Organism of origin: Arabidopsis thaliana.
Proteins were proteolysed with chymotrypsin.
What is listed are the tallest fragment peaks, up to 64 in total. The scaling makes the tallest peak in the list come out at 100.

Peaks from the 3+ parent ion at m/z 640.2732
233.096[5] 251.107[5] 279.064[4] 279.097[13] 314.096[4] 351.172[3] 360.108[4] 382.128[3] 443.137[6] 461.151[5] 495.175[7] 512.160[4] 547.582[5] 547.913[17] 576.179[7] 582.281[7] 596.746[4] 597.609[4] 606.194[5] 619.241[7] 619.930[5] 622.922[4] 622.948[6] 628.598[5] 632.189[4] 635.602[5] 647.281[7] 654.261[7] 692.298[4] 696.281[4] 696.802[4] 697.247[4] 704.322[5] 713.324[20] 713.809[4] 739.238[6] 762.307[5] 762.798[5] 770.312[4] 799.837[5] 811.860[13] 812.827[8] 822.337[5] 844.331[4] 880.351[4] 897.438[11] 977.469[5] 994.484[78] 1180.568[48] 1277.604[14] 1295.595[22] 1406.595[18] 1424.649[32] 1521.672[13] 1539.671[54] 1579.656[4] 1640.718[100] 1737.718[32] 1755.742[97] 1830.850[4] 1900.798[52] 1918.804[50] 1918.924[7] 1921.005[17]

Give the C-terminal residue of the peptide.
Leucine or isoleucine, i.e. L/I.

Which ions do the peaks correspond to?
897.438 → y8
994.484 → y9 +P
1180.568 → y10 +W
1295.595 → y11 +D
1424.649 → y12 +E
1539.671 → y13 +D
1640.718 → y14 +T
1755.742 → y15 +D
279.097 → b2 +YD
495.175 → b4 +TD
739.238 → b6 +ED
977.469 → y9-NH3
582.281 → y10-NH3++
1277.604 → y11-H2O
1521.672 → y13-H2O
811.860 → y14-H2O++
1737.718 → y15-H2O
251.107 → a2
1918.804 → precursor
461.151 → int. DTDE

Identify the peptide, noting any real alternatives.
YDTDEDWPGPRC(cam)GHTL
Est. probability: 0.99

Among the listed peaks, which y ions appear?
y8, y9, y10, y11, y12, y13, y14 and y15.